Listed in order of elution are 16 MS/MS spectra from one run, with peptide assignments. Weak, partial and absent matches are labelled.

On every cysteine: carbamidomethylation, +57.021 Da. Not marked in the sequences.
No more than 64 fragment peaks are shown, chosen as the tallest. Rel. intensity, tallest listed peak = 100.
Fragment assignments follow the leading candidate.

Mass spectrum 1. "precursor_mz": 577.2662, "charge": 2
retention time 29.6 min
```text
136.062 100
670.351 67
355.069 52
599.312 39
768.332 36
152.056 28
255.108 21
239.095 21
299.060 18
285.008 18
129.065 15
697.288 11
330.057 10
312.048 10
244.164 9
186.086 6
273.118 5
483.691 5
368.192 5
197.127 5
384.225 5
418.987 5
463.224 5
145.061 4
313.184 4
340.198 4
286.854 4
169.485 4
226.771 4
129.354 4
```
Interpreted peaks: 129.065: b2, 145.061: int GS, 186.086: b3, 244.164: y2, 255.108: b4-H2O, 273.118: b4, 313.184: y3-H3PO4, 368.192: b5-H2O, 384.225: y4-H3PO4, 599.312: y7-H3PO4, 670.351: y8-H3PO4, 697.288: y7
Sequence: GAGSIAGASAS[Phospho]PK
Match confidence: 0.95
Protein match: Desmoplakin (DSP, P15924); Order taken from the database: G1-A2, I5-A6, G7-S11, P12-K13

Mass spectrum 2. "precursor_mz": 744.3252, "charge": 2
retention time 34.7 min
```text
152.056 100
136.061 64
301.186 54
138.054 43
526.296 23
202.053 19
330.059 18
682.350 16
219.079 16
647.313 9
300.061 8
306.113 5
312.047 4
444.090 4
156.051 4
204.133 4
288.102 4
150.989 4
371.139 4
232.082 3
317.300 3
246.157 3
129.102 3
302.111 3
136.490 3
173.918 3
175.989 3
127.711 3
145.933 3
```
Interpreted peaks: 129.102: y1-H2O, 204.133: y2, 219.079: b2, 288.102: b3-H2O, 301.186: y3, 306.113: b3, 526.296: y5, 682.350: y7-H3PO4
Sequence: AM[Oxidation]STTSISS[Phospho]PQPGK
Match confidence: 0.65
Other possibilities: AM[Oxidation]STTSIS[Phospho]SPQPGK (0.20)
Protein match: Drebrin-like protein (DBNL, Q9UJU6)

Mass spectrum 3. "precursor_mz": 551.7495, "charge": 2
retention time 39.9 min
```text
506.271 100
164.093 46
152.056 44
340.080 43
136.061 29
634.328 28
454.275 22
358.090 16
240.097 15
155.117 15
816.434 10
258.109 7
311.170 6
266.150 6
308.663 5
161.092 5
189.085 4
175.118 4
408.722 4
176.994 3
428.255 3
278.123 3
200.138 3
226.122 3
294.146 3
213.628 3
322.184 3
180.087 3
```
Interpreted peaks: 161.092: a2, 175.118: y1, 189.085: b2, 258.109: b3-H3PO4, 308.663: y5-H2O^2, 322.184: y2, 408.722: y7-H3PO4^2, 506.271: y4, 634.328: y5, 816.434: y7-H3PO4
Sequence: TSS[Phospho]IQPSFR
Match confidence: 0.99
Protein match: Transmembrane channel-like protein 5 (TMC5, Q6UXY8); Order taken from the database: T1-S2, S3-I4, P6-S7

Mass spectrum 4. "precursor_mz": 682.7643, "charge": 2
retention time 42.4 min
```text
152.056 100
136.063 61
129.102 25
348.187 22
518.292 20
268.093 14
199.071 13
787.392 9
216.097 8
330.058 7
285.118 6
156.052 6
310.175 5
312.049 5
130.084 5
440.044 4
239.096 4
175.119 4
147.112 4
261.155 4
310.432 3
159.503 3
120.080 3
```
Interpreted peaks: 129.102: y1-H2O, 147.112: y1, 199.071: b2-NH3, 216.097: b2, 261.155: y2, 285.118: b3-H3PO4, 348.187: y3, 518.292: y5, 787.392: y8-CH4SO
Sequence: SQS[Phospho]MDAM[Oxidation]GLSNK
Match confidence: 0.55
Other possibilities: SQS[Phospho]M[Oxidation]DAMGLSNK (0.40)
Protein match: Rap1 GTPase-activating protein 1 (RAP1GAP, P47736)

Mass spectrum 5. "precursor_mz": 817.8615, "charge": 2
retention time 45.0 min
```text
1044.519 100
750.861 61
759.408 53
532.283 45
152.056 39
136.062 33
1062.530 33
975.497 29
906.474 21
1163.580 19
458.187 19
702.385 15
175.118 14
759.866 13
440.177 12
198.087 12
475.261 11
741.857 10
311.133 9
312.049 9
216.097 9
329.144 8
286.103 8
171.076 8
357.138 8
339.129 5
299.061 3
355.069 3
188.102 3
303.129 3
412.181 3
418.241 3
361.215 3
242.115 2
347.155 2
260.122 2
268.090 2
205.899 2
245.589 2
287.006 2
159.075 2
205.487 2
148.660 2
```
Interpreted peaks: 159.075: int SA, 175.118: y1, 188.102: a2, 198.087: b2-H2O, 216.097: b2, 260.122: int SAT, 286.103: b3-NH3, 303.129: b3, 347.155: int SSAT, 357.138: b4-NH3, 361.215: y3, 418.241: y4, 458.187: b5-NH3, 475.261: y5, 532.283: y6, 702.385: y8, 759.408: y9, 906.474: y10, 975.497: y11-H3PO4, 1062.530: y12-H3PO4, 1163.580: y13-H3PO4
Sequence: QSSATSS[Phospho]FGGLGGGSVR
Match confidence: 0.90
Other possibilities: QSSATS[Phospho]SFGGLGGGSVR (0.05)
Protein match: Keratin, type I cytoskeletal 19 (KRT19, P08727); Order taken from the database: Q1-S2, A4-S7, G10-L11, S15-V16

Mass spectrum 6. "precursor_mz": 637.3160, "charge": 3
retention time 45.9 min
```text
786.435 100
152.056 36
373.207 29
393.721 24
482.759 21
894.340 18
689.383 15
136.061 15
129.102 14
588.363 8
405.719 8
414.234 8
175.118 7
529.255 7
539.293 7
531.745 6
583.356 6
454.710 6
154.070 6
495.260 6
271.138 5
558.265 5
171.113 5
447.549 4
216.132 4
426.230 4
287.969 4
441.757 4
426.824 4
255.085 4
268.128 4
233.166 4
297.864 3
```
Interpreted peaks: 129.102: y1-H2O, 216.132: int SK, 373.207: y3, 393.721: y7^2, 414.234: int PTSK, 441.757: y8-NH3^2, 689.383: y6, 786.435: y7, 894.340: b8-H2O
Sequence: T[Phospho]PLSQSMSVLPTSKPEK
Match confidence: 0.25
Other possibilities: TPLSQSMS[Phospho]VLPTSKPEK (0.10); TPLSQS[Phospho]MSVLPTSKPEK (0.10); TPLS[Phospho]QSMSVLPTSKPEK (0.10)

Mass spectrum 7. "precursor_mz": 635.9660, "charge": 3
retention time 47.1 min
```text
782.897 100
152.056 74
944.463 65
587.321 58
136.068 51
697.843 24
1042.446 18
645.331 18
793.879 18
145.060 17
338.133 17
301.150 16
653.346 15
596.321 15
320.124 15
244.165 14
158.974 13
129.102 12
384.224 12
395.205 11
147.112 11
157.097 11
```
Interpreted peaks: 129.102: y1-H2O, 145.060: b2, 147.112: y1, 157.097: y3-H3PO4^2, 244.165: y2, 301.150: b4, 320.124: int SSY-H2O, 338.133: int SSY, 384.224: y4-H3PO4, 697.843: y13-H3PO4^2, 782.897: y15-H3PO4^2, 944.463: y9-H3PO4, 1042.446: y9
Sequence: SGVGLSSYLSTEKDAS[Phospho]PK
Match confidence: 0.95
Protein match: Specifically androgen-regulated gene protein (SARG, Q9BW04); Order taken from the database: S1-G2, V3-G4, L5-L9, S10-S16

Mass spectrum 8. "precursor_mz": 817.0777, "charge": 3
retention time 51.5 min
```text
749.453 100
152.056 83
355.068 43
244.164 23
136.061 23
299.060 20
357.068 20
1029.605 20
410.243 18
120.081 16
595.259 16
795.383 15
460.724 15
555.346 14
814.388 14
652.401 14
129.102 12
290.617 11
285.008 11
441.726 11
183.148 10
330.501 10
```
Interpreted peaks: 120.081: F immonium, 129.102: y1-H2O, 244.164: y2, 555.346: y5, 652.401: y6, 749.453: y7, 795.383: b8-H2O
Sequence: LSPFHGSSPPQSTPLS[Phospho]PPPLTPK
Match confidence: 0.20
Other possibilities: LSPFHGSS[Phospho]PPQSTPLSPPPLTPK (0.15); LS[Phospho]PFHGSSPPQSTPLSPPPLTPK (0.10); LSPFHGSSPPQST[Phospho]PLSPPPLTPK (0.10)

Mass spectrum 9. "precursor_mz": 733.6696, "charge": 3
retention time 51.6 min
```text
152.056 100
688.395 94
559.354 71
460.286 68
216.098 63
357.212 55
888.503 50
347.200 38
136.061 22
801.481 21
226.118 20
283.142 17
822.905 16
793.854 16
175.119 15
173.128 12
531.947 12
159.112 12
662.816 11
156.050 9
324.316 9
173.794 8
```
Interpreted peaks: 175.119: y1, 216.098: b2, 347.200: y3, 460.286: y4, 559.354: y5, 688.395: y6, 801.481: y7, 822.905: y16^2, 888.503: y8
Sequence: SQATS[Phospho]PGQTNGDSSLEVLATR
Match confidence: 0.75
Other possibilities: SQAT[Phospho]SPGQTNGDSSLEVLATR (0.10)

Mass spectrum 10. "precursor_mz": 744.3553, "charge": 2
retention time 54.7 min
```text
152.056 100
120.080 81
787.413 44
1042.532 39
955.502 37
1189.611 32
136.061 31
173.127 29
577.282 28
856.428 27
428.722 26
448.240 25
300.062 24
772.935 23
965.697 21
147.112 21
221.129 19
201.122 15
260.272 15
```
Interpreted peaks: 120.080: F immonium, 147.112: y1, 173.127: a2, 201.122: b2, 428.722: y8-H3PO4^2, 448.240: y4, 577.282: y5, 787.413: y7, 856.428: y8-H3PO4, 955.502: y9-H3PO4, 1042.532: y10-H3PO4, 1189.611: y11-H3PO4
Sequence: VTFSVS[Phospho]PIEATEK
Match confidence: 0.99
Protein match: Microtubule-associated tumor suppressor 1 (MTUS1, Q9ULD2); Order taken from the database: V1-T2, F3-S6, P7-I8, A10-E12

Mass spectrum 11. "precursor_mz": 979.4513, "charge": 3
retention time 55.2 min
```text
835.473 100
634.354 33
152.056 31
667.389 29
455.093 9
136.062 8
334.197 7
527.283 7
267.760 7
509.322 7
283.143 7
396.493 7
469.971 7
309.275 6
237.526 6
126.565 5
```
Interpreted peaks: 334.197: y6^2, 667.389: y6, 835.473: y8
Sequence: S[Phospho]YSEPEKMNEVGIVEEAEPAPLGPQR
Match confidence: 0.25
Other possibilities: SYS[Phospho]EPEKMNEVGIVEEAEPAPLGPQR (0.20); SY[Phospho]SEPEKMNEVGIVEEAEPAPLGPQR (0.15)

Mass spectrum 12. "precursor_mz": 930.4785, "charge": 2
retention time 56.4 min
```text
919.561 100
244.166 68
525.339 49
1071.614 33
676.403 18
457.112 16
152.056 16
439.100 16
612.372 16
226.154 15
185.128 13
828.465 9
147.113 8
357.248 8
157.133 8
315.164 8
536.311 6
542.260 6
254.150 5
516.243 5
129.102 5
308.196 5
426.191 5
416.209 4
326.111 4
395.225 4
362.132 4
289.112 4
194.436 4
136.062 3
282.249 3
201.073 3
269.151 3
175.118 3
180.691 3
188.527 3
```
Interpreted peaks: 129.102: y1-H2O, 147.113: y1, 157.133: a2, 185.128: b2, 226.154: y2-H2O, 244.166: y2, 254.150: b3-H2O, 289.112: int SSGG, 308.196: int PPL, 315.164: int GGSI, 357.248: y3, 416.209: b5, 525.339: y5, 542.260: b7-H2O, 612.372: y6, 919.561: y9
Sequence: ALSSGGSITS[Phospho]PPLSPALPK
Match confidence: 0.55
Other possibilities: ALSSGGS[Phospho]ITSPPLSPALPK (0.20); ALSSGGSIT[Phospho]SPPLSPALPK (0.10)
Protein match: GRB10-interacting GYF protein 2 (GIGYF2, Q6Y7W6)

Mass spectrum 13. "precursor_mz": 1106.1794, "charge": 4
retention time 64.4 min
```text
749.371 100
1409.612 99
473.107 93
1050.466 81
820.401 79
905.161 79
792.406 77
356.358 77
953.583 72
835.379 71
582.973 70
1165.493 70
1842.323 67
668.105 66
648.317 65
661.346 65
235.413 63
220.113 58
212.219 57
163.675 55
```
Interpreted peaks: 749.371: y7, 1050.466: y10, 1165.493: y11, 1409.612: y13
Sequence: TQSY[Phospho]PTDWSDDESNNPFSSTDANGDSNPFDDDATSGTEVR
Match confidence: 0.20
Other possibilities: TQSYPTDWS[Phospho]DDESNNPFSSTDANGDSNPFDDDATSGTEVR (0.05); TQS[Phospho]YPTDWSDDESNNPFSSTDANGDSNPFDDDATSGTEVR (0.05)

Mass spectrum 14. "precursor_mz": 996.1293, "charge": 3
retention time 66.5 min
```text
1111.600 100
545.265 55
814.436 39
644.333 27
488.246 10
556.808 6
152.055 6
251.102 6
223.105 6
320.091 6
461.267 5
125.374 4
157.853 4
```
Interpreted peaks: 223.105: a2, 251.102: b2, 320.091: int GDM[Oxidation], 488.246: y4, 545.265: y5, 644.333: y6, 814.436: y8, 1111.600: y11
Sequence: SYVS[Phospho]EPELATLSGDM[Oxidation]AQPSLGLVGPESR
Match confidence: 0.25
Other possibilities: SYVSEPELATLS[Phospho]GDM[Oxidation]AQPSLGLVGPESR (0.15); SYVSEPELAT[Phospho]LSGDM[Oxidation]AQPSLGLVGPESR (0.10); SY[Phospho]VSEPELATLSGDM[Oxidation]AQPSLGLVGPESR (0.05)

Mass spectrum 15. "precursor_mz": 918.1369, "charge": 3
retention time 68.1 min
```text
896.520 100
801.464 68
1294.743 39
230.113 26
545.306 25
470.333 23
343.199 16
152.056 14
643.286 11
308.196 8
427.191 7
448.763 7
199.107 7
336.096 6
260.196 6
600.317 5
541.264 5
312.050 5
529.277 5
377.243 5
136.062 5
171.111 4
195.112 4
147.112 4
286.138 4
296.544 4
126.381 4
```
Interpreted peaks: 147.112: y1, 171.111: int PT-CO, 195.112: int PP, 199.107: int PT, 230.113: b2, 260.196: y2, 286.138: int PTS, 308.196: int PPL, 336.096: int PGT[Phospho], 343.199: b3, 427.191: int PSQN, 448.763: y8^2, 470.333: y4, 529.277: b4, 600.317: b5, 643.286: int PGT[Phospho]PPL, 801.464: y15^2, 896.520: y8, 1294.743: y12
Sequence: TQLWASEPGT[Phospho]PPLPTSLPSQNPILK
Match confidence: 0.45
Other possibilities: TQLWAS[Phospho]EPGTPPLPTSLPSQNPILK (0.45)
Protein match: Serrate RNA effector molecule homolog (SRRT, Q9BXP5)

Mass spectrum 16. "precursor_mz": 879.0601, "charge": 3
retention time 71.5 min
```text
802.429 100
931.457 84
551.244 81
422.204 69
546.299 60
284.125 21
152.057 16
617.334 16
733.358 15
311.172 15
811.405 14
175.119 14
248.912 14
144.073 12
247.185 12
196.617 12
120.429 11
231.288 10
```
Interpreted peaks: 175.119: y1, 284.125: int PAD, 422.204: b4-H3PO4, 546.299: y5, 551.244: b5-H3PO4, 617.334: y6, 802.429: y8, 931.457: y9
Sequence: [Gln->pyro-Glu]-QLS[Phospho]QEVTPADLECGLEGQAGSVQR
Match confidence: 0.70
Other possibilities: [Gln->pyro-Glu]-QLSQEVT[Phospho]PADLECGLEGQAGSVQR (0.20)
Protein match: Uncharacterized protein KIAA1671 (KIAA1671, Q9BY89)

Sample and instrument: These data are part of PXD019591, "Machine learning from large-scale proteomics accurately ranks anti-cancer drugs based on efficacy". organism=Homo sapiens. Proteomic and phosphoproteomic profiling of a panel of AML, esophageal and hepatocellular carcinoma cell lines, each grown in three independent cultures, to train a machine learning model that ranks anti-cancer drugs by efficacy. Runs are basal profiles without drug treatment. enzyme=trypsin. Data acquired on Q Exactive Plus.